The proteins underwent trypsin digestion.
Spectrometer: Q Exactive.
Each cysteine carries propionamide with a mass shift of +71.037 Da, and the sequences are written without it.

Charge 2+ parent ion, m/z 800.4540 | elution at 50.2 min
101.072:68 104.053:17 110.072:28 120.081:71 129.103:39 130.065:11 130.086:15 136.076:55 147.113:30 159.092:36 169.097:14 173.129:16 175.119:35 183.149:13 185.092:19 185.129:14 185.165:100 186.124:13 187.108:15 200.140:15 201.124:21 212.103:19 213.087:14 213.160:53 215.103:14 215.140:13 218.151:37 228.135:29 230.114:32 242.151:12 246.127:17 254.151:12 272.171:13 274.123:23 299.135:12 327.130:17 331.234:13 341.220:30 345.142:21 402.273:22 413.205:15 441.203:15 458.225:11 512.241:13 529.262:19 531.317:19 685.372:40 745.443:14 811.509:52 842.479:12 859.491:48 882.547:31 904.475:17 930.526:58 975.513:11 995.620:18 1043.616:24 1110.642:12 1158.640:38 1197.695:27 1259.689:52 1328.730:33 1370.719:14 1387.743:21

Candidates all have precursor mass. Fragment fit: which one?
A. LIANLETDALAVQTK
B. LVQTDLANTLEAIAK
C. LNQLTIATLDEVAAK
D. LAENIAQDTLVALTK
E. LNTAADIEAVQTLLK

Candidate B: LVQTDLANTLEAIAK. Matches (b and y ions) = 1 for A, 14 for B, 3 for C, 2 for D and 2 for E.

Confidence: 99%
Ion assignments:
Q immonium	101.072
y1-H2O	129.103
y1-NH3	130.086
y1	147.113
a2	185.165
y2-H2O	200.140
y2-NH3	201.124
b2	213.160
y2	218.151
internal-QTD-H2O	327.130
y3	331.234
b3	341.220
internal-QTD	345.142
y4	402.273
internal-QTDL	458.225
y5	531.317
y13-H2O++	685.372
y7	745.443
y8	859.491
y9	930.526
y10	1043.616
y11	1158.640
y12	1259.689
y13-NH3	1370.719
y13	1387.743
Probable second peptide in the scan: VCMSDLAPVDLVIR [z=2] - y1 175.119, b2 274.123, y7 811.509, y8 882.547, y11 1197.695, y12 1328.730